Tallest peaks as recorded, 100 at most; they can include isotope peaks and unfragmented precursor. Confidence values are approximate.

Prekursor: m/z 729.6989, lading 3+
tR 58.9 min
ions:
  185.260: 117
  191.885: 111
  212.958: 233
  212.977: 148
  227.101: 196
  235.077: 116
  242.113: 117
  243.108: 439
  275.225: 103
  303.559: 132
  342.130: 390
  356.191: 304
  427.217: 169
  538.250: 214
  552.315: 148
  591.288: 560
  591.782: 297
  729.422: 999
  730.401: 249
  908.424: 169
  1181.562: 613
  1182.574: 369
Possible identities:
* NQLPVPEDIPENTETVYTK (prob. 0.60)
* something unlisted (prob. 0.40)
Precursor neutral mass: 2186.075 Da
Fragment annotation:
ion	m/z
int. PE	227.101
b2	243.108
int. PED	342.130
b3	356.191
int. PVPED	538.250
b5	552.315
y10^2	591.288
y10	1181.562
y10 isotope	1182.574

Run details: Sample: Bos taurus. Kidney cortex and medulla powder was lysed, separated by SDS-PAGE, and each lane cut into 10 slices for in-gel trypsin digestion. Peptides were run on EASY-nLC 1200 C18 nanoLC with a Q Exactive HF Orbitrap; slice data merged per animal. Sample conditions: strain: German Holstein; material: kidney cortex and medulla; medium: total mixed ration, 15% crude protein. Protein digestion was performed with trypsin. MS used: Q Exactive HF.